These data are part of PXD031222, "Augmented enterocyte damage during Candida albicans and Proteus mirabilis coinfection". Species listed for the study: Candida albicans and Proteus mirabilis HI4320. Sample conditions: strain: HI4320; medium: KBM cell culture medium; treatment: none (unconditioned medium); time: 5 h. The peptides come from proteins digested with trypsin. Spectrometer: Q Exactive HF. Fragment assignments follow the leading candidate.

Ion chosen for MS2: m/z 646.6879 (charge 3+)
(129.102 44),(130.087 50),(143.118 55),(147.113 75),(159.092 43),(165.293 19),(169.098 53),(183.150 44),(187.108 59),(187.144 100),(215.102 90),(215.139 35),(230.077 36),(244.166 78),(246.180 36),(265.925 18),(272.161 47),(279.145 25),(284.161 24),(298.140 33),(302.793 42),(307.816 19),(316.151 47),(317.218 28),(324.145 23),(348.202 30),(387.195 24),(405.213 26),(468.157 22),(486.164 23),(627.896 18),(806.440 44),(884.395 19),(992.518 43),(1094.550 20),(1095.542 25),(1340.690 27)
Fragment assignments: b2 (215.102); y1 (147.113); a2 (187.108); y1-NH3 (130.087); b3 (316.151); int(TIG) (272.161); y8 (806.440); y1-H2O (129.102); imm(W) (159.092); y9 (992.518); y2 (246.180); b3-H2O (298.140); int(PIH) (348.202); y3 (317.218)
Peptide call: VDTIGIPIHWGFEGVAVK
Conf.: highly likely
Modifications: none; Calculated mass: 1937.0411 Da; Precursor error: +0.4 ppm; Bond coverage: 7 of 17; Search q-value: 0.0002; Observed mass: 1937.042 Da